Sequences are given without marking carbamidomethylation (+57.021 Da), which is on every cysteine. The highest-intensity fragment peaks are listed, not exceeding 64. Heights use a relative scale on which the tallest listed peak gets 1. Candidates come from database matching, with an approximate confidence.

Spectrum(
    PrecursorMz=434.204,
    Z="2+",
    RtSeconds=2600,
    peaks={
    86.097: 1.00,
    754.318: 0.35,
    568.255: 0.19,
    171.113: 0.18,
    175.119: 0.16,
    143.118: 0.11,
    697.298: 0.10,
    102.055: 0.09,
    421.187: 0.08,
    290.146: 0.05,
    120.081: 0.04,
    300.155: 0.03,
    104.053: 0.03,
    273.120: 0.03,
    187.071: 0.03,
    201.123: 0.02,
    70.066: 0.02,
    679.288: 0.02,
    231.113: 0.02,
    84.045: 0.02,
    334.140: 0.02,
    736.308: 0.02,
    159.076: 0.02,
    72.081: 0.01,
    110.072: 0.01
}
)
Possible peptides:
1) LGEFMDR - firm
Modifications: none | Explained intensity: 96% | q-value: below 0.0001 | Precursor neutral mass: 866.393 Da
Fragment ions: 86.097 -> imm L/I; 754.318 -> y6; 568.255 -> y4; 171.113 -> b2; 175.119 -> y1; 143.118 -> a2; 697.298 -> y5; 102.055 -> imm E; 421.187 -> y3; 290.146 -> y2; 120.081 -> imm F; 300.155 -> b3; 104.053 -> imm M; 273.120 -> y2-NH3; 187.071 -> internal GE; 679.288 -> y5-H2O; 84.045 -> imm E-H2O; 334.140 -> internal GEF; 736.308 -> y6-H2O; 159.076 -> internal GE-CO

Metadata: The sample under study is from Methylocystis hydrogenophila. Experimental condition: strain: SC2; material: cells. Digestion protease: trypsin. The instrument used was Q Exactive.